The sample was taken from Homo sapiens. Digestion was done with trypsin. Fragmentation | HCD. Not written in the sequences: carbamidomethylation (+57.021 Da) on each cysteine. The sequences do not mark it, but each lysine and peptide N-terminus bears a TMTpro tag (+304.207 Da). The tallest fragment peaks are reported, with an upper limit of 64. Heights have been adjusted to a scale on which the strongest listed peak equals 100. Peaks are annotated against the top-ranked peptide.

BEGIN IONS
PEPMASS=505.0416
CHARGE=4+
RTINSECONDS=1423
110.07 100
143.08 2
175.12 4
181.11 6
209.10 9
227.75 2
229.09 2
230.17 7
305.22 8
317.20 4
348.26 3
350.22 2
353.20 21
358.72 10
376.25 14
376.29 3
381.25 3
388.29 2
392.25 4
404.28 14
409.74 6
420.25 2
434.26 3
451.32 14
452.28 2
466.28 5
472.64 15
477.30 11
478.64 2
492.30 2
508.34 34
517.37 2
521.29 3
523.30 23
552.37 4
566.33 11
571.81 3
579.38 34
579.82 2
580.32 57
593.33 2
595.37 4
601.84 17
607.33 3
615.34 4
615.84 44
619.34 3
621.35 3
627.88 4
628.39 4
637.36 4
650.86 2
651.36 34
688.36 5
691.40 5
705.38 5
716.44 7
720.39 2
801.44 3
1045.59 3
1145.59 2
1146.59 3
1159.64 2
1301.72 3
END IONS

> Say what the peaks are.
451.32 [y1 +K] | 508.34 [y2 +G] | 579.38 [y3 +A] | 716.44 [y4 +H] | 358.72 [y4^2] | 705.38 [b3 +RED] | 353.20 [b3^2] | 409.74 [b4^2 +L] | 466.28 [b5^2 +L] | 1045.59 [b6 +N] | 523.30 [b6^2] | 1159.64 [b7 +N] | 580.32 [b7^2] | 615.84 [b8^2 +A] | 1301.72 [b9 +A] | 651.36 [b9^2] | 688.36 [b3-NH3] | 801.44 [b4-NH3] | 571.81 [b7-NH3^2] | 607.33 [b8-NH3^2] | 143.08 [int. AA] | 181.11 [int. AH-CO] | 209.10 [int. AH] | 229.09 [int. NN] | 110.07 [immonium H] | 305.22 [tag ion]

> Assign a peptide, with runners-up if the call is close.
1. REDLLNNAAHAGK - 0.99

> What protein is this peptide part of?
4-aminobutyrate aminotransferase, mitochondrial (ABAT, P80404), residues 401 to 413.